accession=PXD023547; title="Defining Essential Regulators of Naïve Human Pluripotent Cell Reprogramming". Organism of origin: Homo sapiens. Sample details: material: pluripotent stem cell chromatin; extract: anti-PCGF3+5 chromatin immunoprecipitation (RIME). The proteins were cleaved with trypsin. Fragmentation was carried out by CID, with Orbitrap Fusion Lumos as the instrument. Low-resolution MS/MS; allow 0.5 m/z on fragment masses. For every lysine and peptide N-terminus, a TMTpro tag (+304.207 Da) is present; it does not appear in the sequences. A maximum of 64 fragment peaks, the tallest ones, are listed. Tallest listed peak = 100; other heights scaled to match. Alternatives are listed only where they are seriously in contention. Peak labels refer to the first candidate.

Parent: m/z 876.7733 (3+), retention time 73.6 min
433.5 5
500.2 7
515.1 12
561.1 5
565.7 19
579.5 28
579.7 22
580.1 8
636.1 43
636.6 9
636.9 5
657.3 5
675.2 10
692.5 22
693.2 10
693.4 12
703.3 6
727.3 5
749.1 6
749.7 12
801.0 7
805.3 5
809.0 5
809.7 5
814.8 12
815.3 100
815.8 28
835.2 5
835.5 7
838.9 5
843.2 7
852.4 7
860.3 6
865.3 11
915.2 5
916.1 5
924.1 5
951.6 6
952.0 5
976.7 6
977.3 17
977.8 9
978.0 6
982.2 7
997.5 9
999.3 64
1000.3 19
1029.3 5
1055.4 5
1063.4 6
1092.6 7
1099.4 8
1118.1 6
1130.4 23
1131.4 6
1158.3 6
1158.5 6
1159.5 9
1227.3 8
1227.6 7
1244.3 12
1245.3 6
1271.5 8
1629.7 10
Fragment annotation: 815.3 b11²⁺; 999.3 y8; 636.1 b8²⁺; 1130.4 y9; 692.5 b9²⁺; 579.7 b7²⁺; 1000.3 y8 isotope; 565.7 y9²⁺; 977.3 b14²⁺; 749.7 b10²⁺; 675.2 y5; 1629.7 b11; 1099.4 b16²⁺; 1271.5 b8; 500.2 y8²⁺; 1227.6 b18²⁺; 1158.3 b7; 1131.4 y9 isotope; 561.1 y4; 657.3 y5-H2O
Plausible peptides:
1) QQSAFYEILNMPNLNEEQR (confidence 0.99)
Elemental formula: C108[13C]7H179N29[15N]2O37S
Theoretical neutral mass: 2627.2974 Da
Error: +0.2 ppm
Backbone bonds with an ion: 9 of 18
Stretches of unproven order: Q1-E7, P12-L14, E17-Q18